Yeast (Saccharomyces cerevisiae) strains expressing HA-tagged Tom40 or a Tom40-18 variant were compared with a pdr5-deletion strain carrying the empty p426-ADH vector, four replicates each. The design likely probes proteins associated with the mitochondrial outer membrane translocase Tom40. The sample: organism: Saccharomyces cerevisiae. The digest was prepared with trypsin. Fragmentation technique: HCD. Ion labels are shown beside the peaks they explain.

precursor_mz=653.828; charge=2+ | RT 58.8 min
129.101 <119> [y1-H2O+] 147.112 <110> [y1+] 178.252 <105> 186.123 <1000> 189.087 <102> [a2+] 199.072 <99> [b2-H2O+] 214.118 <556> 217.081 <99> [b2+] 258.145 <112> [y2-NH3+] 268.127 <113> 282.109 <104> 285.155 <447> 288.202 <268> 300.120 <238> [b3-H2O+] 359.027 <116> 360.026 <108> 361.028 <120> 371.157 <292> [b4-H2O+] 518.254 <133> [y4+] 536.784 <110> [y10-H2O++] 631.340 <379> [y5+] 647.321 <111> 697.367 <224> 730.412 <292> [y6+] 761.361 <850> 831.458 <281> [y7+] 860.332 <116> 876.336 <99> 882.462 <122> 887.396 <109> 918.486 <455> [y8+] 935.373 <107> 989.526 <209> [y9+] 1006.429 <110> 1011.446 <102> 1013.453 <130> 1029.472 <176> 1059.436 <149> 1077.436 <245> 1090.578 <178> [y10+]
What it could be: {"ESTASTVLNEQK": "99%"}
Monoisotopic mass: 1305.6412 Da
Matched intensity: 36%
Backbone bonds with an ion: 8 of 11
Precursor neutral mass: 1305.641 Da